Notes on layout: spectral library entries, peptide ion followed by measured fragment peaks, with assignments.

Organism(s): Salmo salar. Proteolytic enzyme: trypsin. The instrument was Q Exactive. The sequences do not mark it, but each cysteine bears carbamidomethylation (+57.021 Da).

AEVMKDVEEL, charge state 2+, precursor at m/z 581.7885
173.092 68 a2
197.129 27
201.087 90 b2
221.129 100
243.134 50 y2-H2O
249.123 23
286.151 7
300.156 31 b3
343.198 8 internal-KDV
344.146 9 internal-DVE
355.161 9
375.170 11 internal-MKD
407.246 8
454.228 7
472.242 13 internal-KDVE
474.240 22 internal-VMKD
486.203 8
487.300 16
545.311 4
573.307 13
585.268 12
601.284 12
603.363 15
650.363 30
674.317 19 b6
702.347 11
716.432 7
732.364 12
751.411 47
773.387 9 b7
813.492 15
831.394 10
845.409 4 y7-H2O
863.420 9 y7
896.460 7
902.428 7 b8
914.475 65
962.487 4 y8
963.483 5
1031.473 1 b9
1032.472 2 b9 isotope
1061.549 2
How sure: almost certain